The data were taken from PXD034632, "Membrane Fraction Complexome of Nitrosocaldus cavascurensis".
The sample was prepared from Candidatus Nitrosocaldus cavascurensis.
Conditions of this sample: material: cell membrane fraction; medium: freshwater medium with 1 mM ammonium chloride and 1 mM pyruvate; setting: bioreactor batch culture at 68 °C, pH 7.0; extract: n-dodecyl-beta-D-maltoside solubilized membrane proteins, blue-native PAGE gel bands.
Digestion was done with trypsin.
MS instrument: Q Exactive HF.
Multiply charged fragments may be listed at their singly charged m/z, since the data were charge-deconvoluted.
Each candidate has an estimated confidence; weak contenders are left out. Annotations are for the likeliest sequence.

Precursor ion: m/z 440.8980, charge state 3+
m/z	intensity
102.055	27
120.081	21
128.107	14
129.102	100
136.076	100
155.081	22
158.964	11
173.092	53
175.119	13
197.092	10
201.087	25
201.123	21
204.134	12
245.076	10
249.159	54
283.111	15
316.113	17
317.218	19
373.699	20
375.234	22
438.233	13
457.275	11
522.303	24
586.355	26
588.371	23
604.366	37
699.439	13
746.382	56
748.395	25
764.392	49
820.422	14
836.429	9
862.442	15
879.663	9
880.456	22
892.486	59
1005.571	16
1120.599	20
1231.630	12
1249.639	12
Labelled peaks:
175.119	y1
375.234	y3
522.303	y4
764.392	y6
892.486	y7
1005.571	y8
1120.599	y9
1249.639	y10
201.087	b2
316.113	b3
746.382	y6-H2O
438.233	y7-NH3++
1231.630	y10-H2O
173.092	a2
201.123	SI internal
245.076	ED internal
102.055	imm. E
120.081	imm. F
Suggested sequence: AEDIKP[Oxidation]EFSIR (prob. 0.75); alternatively anything else (prob. 0.25)
Precursor neutral mass: 1319.672 Da